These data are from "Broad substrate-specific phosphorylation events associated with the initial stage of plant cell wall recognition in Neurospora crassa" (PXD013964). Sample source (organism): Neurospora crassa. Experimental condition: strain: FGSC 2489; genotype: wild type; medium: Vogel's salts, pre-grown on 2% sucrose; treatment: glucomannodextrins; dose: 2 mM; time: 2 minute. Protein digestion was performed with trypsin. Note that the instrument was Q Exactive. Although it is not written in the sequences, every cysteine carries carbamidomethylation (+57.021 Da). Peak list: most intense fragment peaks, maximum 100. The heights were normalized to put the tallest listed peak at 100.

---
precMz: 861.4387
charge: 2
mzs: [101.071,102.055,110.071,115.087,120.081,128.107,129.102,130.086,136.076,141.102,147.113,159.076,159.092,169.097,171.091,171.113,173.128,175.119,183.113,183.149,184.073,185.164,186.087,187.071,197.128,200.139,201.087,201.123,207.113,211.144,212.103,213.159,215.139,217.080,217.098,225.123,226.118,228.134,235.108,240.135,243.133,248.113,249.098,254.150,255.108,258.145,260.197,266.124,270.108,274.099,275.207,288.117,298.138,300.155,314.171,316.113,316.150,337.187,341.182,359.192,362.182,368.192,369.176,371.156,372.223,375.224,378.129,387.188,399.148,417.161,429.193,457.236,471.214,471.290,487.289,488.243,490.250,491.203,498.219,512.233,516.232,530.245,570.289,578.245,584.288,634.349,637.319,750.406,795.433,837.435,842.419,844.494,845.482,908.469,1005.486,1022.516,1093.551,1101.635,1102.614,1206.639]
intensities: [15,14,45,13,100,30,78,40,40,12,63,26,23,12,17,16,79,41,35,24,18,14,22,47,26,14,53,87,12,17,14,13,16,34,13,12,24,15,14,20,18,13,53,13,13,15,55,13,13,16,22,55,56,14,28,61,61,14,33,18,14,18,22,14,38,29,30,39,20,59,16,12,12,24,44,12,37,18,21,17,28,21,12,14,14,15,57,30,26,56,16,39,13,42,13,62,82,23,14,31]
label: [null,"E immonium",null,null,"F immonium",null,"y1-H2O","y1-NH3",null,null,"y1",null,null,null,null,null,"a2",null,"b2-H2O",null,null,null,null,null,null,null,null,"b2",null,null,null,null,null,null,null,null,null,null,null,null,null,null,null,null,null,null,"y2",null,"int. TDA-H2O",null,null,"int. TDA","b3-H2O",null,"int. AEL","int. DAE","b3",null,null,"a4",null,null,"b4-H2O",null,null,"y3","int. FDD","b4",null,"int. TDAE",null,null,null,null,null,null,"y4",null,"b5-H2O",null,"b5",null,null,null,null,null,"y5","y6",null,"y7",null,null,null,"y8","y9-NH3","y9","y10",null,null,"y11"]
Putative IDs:
1) VTDAELANASLFDDIK - good
Modifications: none
Monoisotopic mass: 1720.8519 Da
Error: +6.3 ppm
Explained intensity: 51%
Backbone bonds with an ion: 14 of 15
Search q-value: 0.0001
Protein match: RNA cytidine acetyltransferase (NAT10, V5ILM7)
Position in protein: 682-697
Organism: Neurospora crassa
Precursor neutral mass: 1720.863 Da